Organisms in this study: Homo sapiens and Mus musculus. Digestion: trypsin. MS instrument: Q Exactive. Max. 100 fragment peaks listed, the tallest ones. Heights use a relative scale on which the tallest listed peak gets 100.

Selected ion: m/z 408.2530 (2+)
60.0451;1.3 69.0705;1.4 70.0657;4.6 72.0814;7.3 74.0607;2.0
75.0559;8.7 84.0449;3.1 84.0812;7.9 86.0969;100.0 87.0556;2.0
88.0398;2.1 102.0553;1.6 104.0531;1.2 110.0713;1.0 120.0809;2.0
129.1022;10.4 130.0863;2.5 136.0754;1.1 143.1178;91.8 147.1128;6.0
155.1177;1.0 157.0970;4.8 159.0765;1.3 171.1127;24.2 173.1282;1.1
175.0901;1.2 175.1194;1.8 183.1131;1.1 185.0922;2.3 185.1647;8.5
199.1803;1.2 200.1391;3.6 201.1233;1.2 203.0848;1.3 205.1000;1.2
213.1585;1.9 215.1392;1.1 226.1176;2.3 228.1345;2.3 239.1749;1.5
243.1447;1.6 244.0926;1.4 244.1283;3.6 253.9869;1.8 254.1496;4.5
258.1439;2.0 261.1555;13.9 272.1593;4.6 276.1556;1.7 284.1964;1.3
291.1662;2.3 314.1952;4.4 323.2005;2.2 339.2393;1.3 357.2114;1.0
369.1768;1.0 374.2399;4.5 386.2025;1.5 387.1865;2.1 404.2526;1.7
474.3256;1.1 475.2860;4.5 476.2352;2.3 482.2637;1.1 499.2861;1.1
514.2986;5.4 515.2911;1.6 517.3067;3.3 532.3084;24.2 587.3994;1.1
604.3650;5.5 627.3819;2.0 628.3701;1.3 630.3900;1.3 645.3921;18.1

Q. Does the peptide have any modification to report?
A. None to report.

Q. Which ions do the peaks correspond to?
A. imm L/I = 86.10, a2 = 143.12, b2 = 171.11, y5 = 532.31, y6 = 645.39, y2 = 261.16, y1-H2O = 129.10, imm K-NH3 = 84.08, y1 = 147.11, y5-H2O = 514.30, int LGT = 272.16, int LGT-H2O = 254.15, y3 = 374.24, y4 = 475.29, y6-H2O++ = 314.20, int LN-CO = 200.14, y2-NH3 = 244.13, y1-NH3 = 130.09, int LN = 228.13, y6++ = 323.20, imm T = 74.06, y6-H2O = 627.38, y5-NH3++ = 258.14, imm N = 87.06, y2-H2O = 243.14, int GTLN = 386.20, b3 = 284.20, y6-NH3 = 628.37, int GT = 159.08, int TL = 215.14, y3-NH3 = 357.21

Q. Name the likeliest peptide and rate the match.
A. GILGTLNK, 0.99

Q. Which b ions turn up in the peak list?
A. b2 and b3.

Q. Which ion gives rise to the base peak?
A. At m/z 86.0969 the ion is imm L/I, which denotes the immonium ion of leucine or isoleucine.

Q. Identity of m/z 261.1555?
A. m/z 261.1555 = y2; the last 2 residues (NK), charge 1+.

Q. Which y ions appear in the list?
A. y1, y2, y3, y4, y5 and y6.